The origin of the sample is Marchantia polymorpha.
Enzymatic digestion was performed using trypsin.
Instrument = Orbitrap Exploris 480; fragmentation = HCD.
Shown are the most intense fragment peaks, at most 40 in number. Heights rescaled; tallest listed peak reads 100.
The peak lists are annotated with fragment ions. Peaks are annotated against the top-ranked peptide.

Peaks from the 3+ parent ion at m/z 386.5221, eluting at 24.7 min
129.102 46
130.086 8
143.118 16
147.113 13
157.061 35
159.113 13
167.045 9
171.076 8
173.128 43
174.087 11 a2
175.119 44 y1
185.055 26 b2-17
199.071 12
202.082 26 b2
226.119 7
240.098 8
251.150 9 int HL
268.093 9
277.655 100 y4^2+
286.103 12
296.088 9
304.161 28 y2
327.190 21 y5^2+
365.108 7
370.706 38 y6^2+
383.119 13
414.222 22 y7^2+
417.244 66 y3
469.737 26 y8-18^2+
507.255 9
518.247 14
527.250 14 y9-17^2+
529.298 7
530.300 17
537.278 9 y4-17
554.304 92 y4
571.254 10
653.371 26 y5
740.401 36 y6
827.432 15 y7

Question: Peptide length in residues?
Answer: Peptide length = 10 residues.

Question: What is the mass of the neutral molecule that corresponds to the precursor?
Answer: Using (m/z − 1.00728) × 3, the mass is 1156.544 Da.

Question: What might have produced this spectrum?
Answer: SNESSVHLER
Estimated confidence: secure
Lower-ranked matches: nothing close

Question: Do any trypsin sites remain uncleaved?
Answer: There are none.

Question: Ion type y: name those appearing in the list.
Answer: y1, y2, y3, y4, y5, y6 and y7.